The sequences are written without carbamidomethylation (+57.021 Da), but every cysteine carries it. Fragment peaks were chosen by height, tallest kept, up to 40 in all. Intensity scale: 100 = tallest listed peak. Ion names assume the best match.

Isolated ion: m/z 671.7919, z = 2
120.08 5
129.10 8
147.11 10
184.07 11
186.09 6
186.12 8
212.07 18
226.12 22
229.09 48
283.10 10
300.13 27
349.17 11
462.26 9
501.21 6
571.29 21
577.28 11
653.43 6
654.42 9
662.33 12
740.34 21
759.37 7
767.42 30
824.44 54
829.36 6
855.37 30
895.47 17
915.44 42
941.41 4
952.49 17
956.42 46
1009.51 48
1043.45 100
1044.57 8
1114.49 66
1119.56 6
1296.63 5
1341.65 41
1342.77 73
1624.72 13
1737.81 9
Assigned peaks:
147.11,y1 +K
349.17,y3 +SD
462.26,y4 +L
577.28,y5 +D
740.34,y6 +Y
855.37,y7 +D
956.42,y8 +T
1043.45,y9 +S
1114.49,y10 +A
229.09,b2 +NN
300.13,b3 +A
129.10,y1-H2O
212.07,b2-NH3
283.10,b3-NH3
186.09,int. NA
Call: NNASTDYDLSDK
Certainty: high
Not ruled out: -
Mods: none
Formula: C54H83N15O25
Monoisotopic mass: 1341.5685 Da
Bonds covered: 9 of 11
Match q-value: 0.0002
Precursor neutral mass: 1341.569 Da
Order taken from the database: S10-D11

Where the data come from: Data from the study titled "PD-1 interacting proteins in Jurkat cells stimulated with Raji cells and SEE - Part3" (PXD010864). Sample from Homo sapiens. Sample conditions: strain: Jurkat T cells with Raji B cells; material: cell lysate; extract: Strep-Tactin affinity purification of PD-1 complexes. Enzyme: trypsin. Mass spectrometer used: Orbitrap Fusion Lumos. Processing: isotope clusters collapsed and converted to charge 1; other peaks left as measured.